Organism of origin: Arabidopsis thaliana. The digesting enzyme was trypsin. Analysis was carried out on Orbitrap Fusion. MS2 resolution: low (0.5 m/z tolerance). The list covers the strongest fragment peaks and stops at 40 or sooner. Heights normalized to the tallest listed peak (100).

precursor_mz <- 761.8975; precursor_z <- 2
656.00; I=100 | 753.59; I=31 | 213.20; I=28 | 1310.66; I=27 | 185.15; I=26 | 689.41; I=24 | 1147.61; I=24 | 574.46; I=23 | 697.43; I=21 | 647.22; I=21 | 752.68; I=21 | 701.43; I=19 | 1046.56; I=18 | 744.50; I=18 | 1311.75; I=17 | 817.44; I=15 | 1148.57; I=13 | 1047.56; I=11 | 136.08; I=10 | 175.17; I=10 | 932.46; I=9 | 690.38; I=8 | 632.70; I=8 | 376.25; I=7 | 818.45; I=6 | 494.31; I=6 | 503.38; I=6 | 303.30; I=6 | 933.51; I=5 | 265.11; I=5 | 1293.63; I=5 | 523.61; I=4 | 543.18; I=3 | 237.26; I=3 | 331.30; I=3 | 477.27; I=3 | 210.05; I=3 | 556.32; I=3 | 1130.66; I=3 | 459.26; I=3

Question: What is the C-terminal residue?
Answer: V, valine.

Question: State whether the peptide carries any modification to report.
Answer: Negative.

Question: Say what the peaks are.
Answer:
  175.17 y2 +GV
  303.30 y3 +K
  503.38 y5 +TV
  689.41 y7 +GE
  817.44 y8 +Q
  932.46 y9 +D
  1046.56 y10 +N
  1147.61 y11 +T
  1310.66 y12 +Y
  656.00 y12²⁺
  213.20 b2 +LV
  376.25 b3 +Y
  477.27 b4 +T
  1130.66 y11-NH3
  1293.63 y12-NH3
  459.26 b4-H2O
  185.15 a2
  574.46 y11²⁺ or b5-NH3
  752.68 precursor-H2O²⁺
  136.08 Imm-Y
  690.38 y7 13C
  818.45 y8 13C
  933.51 y9 13C
  1047.56 y10 13C
  1148.57 y11 13C
  1311.75 y12 13C

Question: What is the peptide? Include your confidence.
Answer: {"LVYTNDQGETVKGV": 0.90}